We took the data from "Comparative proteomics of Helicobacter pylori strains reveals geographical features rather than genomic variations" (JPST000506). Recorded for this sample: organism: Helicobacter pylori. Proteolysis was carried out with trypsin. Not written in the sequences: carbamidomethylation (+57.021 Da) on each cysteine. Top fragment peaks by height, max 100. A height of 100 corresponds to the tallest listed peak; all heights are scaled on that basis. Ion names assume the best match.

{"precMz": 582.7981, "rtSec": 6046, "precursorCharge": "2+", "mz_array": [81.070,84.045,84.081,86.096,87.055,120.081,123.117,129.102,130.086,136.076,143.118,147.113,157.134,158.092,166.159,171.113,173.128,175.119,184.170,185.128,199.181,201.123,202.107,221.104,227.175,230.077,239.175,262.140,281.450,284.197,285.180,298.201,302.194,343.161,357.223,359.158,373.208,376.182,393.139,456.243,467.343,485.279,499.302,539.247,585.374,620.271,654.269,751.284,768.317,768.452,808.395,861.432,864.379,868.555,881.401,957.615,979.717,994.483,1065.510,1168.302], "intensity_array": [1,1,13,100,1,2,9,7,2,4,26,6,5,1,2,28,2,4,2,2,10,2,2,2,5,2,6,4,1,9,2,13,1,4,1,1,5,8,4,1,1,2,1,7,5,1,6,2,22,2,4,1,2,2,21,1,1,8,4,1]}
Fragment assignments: 84.081 -> imm(K-NH3), 86.096 -> imm(L/I), 87.055 -> imm(N), 129.102 -> y1-H2O, 130.086 -> y1-NH3, 136.076 -> imm(Y), 143.118 -> a2, 147.113 -> y1, 157.134 -> int. AI-CO, 171.113 -> b2, 185.128 -> int. AI, 199.181 -> int. IL-CO, 227.175 -> int. IL, 230.077 -> int. ND, 262.140 -> y2, 284.197 -> b3, 343.161 -> int. LND, 359.158 -> y3-NH3, 376.182 -> y3, 393.139 -> int. NDY, 456.243 -> int. ILND, 539.247 -> y4, 654.269 -> y5, 751.284 -> y6-NH3, 768.317 -> y6, 864.379 -> y7-NH3, 881.401 -> y7, 994.483 -> y8, 1065.510 -> y9
Matches: {"VAILNDYNDK": "very strong, 99%"}
Molecular formula: C51H81N13O18
Precursor mass error: -0.5 ppm
Backbone bonds with an ion: 9 of 9
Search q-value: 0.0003
Measured neutral mass: 1163.582 Da
Residues the ladder does not order: none